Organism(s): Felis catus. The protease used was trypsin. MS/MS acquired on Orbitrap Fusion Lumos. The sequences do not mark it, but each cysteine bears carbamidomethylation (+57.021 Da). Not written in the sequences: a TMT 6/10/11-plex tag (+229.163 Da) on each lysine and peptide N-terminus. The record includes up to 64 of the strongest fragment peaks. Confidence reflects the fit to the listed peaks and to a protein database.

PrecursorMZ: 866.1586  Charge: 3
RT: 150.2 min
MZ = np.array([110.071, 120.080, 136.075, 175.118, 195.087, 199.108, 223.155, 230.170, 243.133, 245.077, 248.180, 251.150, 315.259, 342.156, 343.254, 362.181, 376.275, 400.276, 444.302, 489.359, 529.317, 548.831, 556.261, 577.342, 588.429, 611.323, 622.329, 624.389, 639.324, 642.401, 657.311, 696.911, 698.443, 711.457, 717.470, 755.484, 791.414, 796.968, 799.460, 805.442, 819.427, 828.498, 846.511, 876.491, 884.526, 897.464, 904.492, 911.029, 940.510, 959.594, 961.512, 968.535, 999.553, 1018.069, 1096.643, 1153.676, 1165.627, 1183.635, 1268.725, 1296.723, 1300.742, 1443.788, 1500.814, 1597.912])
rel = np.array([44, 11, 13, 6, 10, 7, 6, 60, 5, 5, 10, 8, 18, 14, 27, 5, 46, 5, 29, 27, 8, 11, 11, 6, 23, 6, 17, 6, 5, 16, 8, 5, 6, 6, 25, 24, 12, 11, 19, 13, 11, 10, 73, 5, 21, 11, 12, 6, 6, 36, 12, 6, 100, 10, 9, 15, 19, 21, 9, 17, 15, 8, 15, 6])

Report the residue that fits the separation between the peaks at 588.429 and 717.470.
The residue mass of glutamate (E) is 129.043, which matches the gap of 129.041.

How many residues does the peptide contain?
Peptide length = 19 residues.

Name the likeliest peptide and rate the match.
ITPTIEDPSIFGHIEEVLK
Confidence in the match: 99%

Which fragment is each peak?
999.553 (b7), 846.511 (y5), 230.170 (whole tag), 376.275 (y1), 110.071 (imm H), 959.594 (y6), 444.302 (b2), 343.254 (b1), 489.359 (y2), 717.470 (y4), 755.484 (b5), 588.429 (y3), 1183.635 (b9), 884.526 (b6), 799.460 (y12++), 1165.627 (b9-H2O), 315.259 (a1), 1296.723 (b10), 642.401 (b4), 1500.814 (b12), 1153.676 (y8), 1300.742 (y9), 342.156 (int. FGH), 120.080 (imm F), 548.831 (y7++), 556.261 (int. PTIED), 828.498 (y5-H2O), 195.087 (int. GH), 1268.725 (a10), 251.150 (int. HI), 1443.788 (b11), 199.108 (int. TP), 223.155 (int. HI-CO), 577.342 (y8++), 1597.912 (y12), 940.510 (b15++), 624.389 (b4-H2O), 639.324 (int. PSIFGH), 243.133 (int. IE), 245.077 (int. ED)